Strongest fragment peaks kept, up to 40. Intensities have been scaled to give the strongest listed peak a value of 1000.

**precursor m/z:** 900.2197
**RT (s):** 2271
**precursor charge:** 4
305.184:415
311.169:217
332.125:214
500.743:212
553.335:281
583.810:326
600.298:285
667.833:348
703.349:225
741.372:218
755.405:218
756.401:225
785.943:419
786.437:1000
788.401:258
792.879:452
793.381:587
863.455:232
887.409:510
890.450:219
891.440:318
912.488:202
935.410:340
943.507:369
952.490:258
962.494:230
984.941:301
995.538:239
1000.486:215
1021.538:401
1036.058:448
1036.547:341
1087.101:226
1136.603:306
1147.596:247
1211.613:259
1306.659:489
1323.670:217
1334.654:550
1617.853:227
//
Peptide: AEMAQDVAALQAAGVTPGLSVVLVGNNPASQAYVASK (confidence 0.90)
Chemical formula: C156H257N43O52S | Monoisotopic mass: 3596.8508 Da | Precursor mass error: -0.3 ppm | Share of listed intensity explained: 28% | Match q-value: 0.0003 | Protein: Bifunctional protein FolD 1 (folD1, Q1DA76) | Position in protein: 16-52 | Species: Myxococcus xanthus | Neutral mass: 3596.850 Da
Ion assignments:
mz,ion
305.184,y3
311.169,y6-NH3++
332.125,b3
553.335,internal PGLSVV
703.349,y14++
887.409,b9
1000.486,b10
1021.538,y10
1036.058,y21++
1306.659,y13
1617.853,y16

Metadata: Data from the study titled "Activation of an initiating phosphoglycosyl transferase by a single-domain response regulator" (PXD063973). Sample from Myxococcus xanthus DK 1622. Conditions of this sample: strain: DK1622 background; material: cells. enzyme=trypsin. Fragmentation: HCD; instrument: Orbitrap Exploris 480.